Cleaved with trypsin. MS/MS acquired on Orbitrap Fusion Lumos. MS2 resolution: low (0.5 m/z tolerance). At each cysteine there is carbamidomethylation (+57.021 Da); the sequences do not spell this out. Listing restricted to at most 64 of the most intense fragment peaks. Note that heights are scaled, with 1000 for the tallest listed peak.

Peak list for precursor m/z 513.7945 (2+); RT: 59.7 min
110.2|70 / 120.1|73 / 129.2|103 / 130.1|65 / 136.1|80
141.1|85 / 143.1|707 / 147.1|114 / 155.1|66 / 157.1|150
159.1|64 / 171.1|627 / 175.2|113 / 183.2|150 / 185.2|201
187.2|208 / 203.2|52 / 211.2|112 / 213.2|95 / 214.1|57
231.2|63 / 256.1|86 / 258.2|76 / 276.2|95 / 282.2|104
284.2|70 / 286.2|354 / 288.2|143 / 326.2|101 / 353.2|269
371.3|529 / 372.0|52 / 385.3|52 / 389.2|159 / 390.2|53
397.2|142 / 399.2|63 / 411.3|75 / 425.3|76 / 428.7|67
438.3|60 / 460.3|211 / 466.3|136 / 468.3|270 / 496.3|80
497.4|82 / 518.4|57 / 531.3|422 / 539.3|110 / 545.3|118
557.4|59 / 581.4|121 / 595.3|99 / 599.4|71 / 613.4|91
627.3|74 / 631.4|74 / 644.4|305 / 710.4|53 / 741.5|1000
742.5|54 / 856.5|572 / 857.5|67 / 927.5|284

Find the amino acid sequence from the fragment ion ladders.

For the precursor at m/z 513.7945 in charge state 2+, the neutral mass is 1025.574 Da.

y ladder, starting at 19.018 for water plus a proton, read from the C-terminus:
y1 147.1: +128.1 = K/Q
y2 276.2: +129.1 = E
y3 389.2: +113.0 = L/I
y4 460.3: +71.1 = A
y5 531.3: +71.0 = A
y6 644.4: +113.1 = L/I
y7 741.5: +97.1 = P
y8 856.5: +115.0 = D
y9 927.5: +71.0 = A
Mass difference, last y ion to MH+: 99.1 = V

b ladder from the N-terminus, baseline proton = 1.007:
b2 171.1: +170.1 = perhaps A + V, or G + L/I (order unknown)
b3 286.2: +115.1 = D
b5 496.3: +210.1 = perhaps L/I + P (order unknown)

Record: peptide VADPLAAIEK, matched; mass 1025.576 Da, calculated. These steps cannot tell L from I or K from Q.

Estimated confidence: 99%
Peak assignments: y7 at 741.5; a2 at 143.1; b2 at 171.1; y8 at 856.5; y7^2+ or y3-18 at 371.3; y5 at 531.3; b3 at 286.2; y6 at 644.4; y9 at 927.5; a5 at 468.3; y4 at 460.3; y3 at 389.2; y1 at 147.1; a6 at 539.3; y1-18 at 129.2; y2 at 276.2; b5 at 496.3; y6-17 at 627.3; y8 M+1 at 857.5; y8^2+ at 428.7; y7 M+1 at 742.5; y3 M+1 at 390.2